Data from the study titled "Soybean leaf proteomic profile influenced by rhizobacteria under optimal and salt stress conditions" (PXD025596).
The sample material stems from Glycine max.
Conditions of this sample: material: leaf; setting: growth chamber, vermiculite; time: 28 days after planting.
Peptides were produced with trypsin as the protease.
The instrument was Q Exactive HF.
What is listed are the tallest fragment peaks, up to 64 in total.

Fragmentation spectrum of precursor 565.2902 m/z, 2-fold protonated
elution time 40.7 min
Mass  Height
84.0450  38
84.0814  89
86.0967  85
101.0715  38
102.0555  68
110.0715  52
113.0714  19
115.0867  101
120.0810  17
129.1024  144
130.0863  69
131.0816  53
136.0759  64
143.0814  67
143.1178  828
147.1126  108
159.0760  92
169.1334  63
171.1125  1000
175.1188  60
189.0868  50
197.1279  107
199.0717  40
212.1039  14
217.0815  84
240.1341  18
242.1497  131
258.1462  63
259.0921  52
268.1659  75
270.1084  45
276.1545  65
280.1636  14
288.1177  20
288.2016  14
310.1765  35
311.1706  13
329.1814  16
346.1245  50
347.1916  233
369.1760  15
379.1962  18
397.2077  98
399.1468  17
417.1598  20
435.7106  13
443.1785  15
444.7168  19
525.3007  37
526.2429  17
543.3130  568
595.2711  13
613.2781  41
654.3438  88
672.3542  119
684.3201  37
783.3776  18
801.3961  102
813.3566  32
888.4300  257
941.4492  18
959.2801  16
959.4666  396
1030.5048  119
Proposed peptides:
#1 VAASEEPVAEK: confident
Error: -0.4 ppm
Matched intensity: 90%
Bond coverage: 10 of 10
Neutral mass: 1128.566 Da
Order taken from the database: none
Interpreted peaks: imm(E-H2O) = 84.0450 | imm(K-NH3) = 84.0814 | imm(E) = 102.0555 | internal-AA-CO = 115.0867 | y1-H2O = 129.1024 | y1-NH3 = 130.0863 | internal-AS-CO = 131.0816 | internal-AA = 143.0814 | a2 = 143.1178 | y1 = 147.1126 | internal-AS = 159.0760 | internal-PV-CO = 169.1334 | b2 = 171.1125 | internal-SE-CO = 189.0868 | internal-PV = 197.1279 | internal-SE-H2O = 199.0717 | internal-SE = 217.0815 | b3 = 242.1497 | y2-H2O = 258.1462 | internal-EE = 259.0921 | internal-PVA = 268.1659 | internal-ASE-H2O = 270.1084 | y2 = 276.1545 | internal-ASE = 288.1177 | b4-H2O = 311.1706 | b4 = 329.1814 | internal-SEE = 346.1245 | y3 = 347.1916 | internal-EPVA = 397.2077 | internal-ASEE = 417.1598 | y8-H2O²⁺ = 435.7106 | internal-SEEP = 443.1785 | y8²⁺ = 444.7168 | y5-H2O = 525.3007 | y5 = 543.3130 | y6-H2O = 654.3438 | y6 = 672.3542 | b7 = 684.3201 | y7 = 801.3961 | y8 = 888.4300 | y9-H2O = 941.4492 | y9 = 959.4666 | y10 = 1030.5048